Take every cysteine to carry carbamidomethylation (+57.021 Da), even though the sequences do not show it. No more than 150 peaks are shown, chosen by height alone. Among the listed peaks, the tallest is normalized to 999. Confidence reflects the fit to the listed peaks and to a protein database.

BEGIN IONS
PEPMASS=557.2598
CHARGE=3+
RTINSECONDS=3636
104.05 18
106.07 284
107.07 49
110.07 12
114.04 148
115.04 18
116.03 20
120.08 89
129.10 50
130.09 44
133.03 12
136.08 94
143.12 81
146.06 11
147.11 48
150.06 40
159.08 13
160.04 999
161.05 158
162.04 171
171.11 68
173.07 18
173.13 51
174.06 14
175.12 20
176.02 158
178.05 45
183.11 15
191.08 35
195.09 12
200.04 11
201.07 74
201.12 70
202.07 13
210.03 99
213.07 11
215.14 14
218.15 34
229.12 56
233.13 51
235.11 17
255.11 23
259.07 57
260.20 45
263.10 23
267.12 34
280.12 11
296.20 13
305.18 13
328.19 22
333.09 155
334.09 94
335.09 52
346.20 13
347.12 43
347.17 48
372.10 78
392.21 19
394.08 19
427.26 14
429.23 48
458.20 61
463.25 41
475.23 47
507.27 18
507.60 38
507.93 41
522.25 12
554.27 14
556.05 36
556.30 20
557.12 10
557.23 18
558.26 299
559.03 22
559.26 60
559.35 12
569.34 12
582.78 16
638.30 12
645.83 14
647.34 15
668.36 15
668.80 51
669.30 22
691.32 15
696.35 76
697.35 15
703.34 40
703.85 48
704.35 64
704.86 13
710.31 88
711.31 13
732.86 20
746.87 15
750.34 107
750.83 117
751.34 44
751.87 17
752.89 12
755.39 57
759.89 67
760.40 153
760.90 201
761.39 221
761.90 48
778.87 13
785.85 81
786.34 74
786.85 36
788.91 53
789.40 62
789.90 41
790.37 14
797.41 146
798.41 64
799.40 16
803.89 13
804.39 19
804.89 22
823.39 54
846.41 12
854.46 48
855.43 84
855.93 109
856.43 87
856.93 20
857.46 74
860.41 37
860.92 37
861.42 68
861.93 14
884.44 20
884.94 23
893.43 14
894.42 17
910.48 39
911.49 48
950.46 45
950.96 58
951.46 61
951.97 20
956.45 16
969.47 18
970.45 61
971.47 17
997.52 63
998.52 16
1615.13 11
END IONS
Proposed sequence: VAYGDGHFITFDGDR 0.90
Formula: C75H104N20O24
Monoisotopic mass: 1668.7532 Da
Matched intensity: 13%
Cleavages seen: 10 of 14
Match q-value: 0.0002
Protein's organism: Homo sapiens
Observed mass: 1668.758 Da
Specificity: one end was not made by the enzyme
Stretches of unproven order: G4-D5, T10-D12, G13-D14
Assignments: 175.12 = y1+, 347.17 = y3+, 710.31 = y6+, 823.39 = y7+, 970.45 = y8+, 554.27 = y9++, 582.78 = y10++, 668.80 = y12++, 750.34 = y13++, 785.85 = y14++, 171.11 = b2+, 522.25 = b10-H2O++, 143.12 = a2+, 110.07 = imm. H, 120.08 = imm. F, 136.08 = imm. Y, 669.30 = y12++ isotope, 711.31 = y6+ isotope, 750.83 = y13++ isotope, 751.34 = y13++ 2nd isotope

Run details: The sample was sourced from Homo sapiens. The proteins had been digested by trypsin. Instrument used: Q Exactive. Fragmentation used: HCD.